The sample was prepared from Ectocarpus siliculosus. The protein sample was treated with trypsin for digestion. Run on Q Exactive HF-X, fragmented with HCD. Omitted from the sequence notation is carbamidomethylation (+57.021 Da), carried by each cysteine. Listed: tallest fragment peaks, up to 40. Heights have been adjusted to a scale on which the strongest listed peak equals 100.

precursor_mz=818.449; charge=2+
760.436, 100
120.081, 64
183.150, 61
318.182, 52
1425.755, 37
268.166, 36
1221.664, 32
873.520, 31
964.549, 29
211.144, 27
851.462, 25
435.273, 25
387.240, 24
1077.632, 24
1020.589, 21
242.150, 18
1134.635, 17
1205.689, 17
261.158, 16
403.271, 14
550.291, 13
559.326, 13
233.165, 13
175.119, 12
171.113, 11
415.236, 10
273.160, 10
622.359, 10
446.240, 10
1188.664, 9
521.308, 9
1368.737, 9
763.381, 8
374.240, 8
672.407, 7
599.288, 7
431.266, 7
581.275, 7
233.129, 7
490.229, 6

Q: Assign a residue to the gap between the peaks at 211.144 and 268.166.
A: They sit 57.022 apart, and that matches glycine (G) (residue mass 57.021).

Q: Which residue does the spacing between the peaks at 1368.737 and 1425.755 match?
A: Gap of 57.018 observed, consistent with residue mass 57.021 for glycine (G).

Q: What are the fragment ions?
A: y1+ at 175.119, y3+ at 435.273, y6+ at 760.436, y7+ at 873.520, y8+ at 1020.589, y9+ at 1134.635, y10+ at 1221.664, y11+ at 1368.737, y12+ at 1425.755, b2+ at 211.144, b3+ at 268.166, b4+ at 415.236, b7+ at 763.381, b6-NH3+ at 599.288, a2+ at 183.150, a4+ at 387.240, internal-LG at 171.113, internal-FI-CO at 233.165, internal-FI at 261.158, internal-LGF at 318.182, Imm-F at 120.081

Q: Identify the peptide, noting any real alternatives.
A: PLGFSNFIPLDFLR (prob. 0.99)